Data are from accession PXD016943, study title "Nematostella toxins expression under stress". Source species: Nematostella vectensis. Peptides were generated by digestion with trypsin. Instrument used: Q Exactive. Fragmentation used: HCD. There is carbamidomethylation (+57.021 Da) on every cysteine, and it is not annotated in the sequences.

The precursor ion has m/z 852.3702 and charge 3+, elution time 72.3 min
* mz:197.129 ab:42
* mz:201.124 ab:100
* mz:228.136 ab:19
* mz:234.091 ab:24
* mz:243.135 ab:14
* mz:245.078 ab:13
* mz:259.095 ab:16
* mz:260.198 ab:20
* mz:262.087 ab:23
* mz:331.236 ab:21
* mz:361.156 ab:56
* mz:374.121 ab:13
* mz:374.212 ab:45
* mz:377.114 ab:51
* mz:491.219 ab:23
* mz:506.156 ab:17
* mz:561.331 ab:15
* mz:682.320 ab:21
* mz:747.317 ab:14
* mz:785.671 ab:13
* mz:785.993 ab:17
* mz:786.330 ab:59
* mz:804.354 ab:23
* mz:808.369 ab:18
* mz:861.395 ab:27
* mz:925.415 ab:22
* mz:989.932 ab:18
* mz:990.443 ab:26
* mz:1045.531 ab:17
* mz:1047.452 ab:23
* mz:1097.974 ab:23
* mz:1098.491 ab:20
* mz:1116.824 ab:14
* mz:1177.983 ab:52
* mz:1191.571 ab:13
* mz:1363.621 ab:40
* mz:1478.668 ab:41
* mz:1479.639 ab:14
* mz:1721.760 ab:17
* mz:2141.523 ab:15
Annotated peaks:
- y2, 260.198
- y3, 331.236
- y5, 561.331
- y10, 1191.571
- y12, 1363.621
- y12++, 682.320
- y13, 1478.668
- y14++, 804.354
- y16++, 925.415
- y17++, 989.932
- y18++, 1047.452
- y19++, 1097.974
- y20++, 1177.983
- b2, 201.124
- b3, 361.156
- CT-CO internal, 234.091
- EL internal, 243.135
- DE internal, 245.078
- EE internal, 259.095
- CT internal, 262.087
- DEE internal, 374.121
- CTD internal, 377.114
- CTDE internal, 506.156
- y17++ iso1, 990.443
Interpretation: SICTDEELEDGDEDEEKTEALK, confident
Elemental formula: C102H163N25O49S
Observed mass: 2554.089 Da
Residues the ladder does not order: S1-I2, E7-L8, G11-D12, E13-K17, T18-E19, L21-K22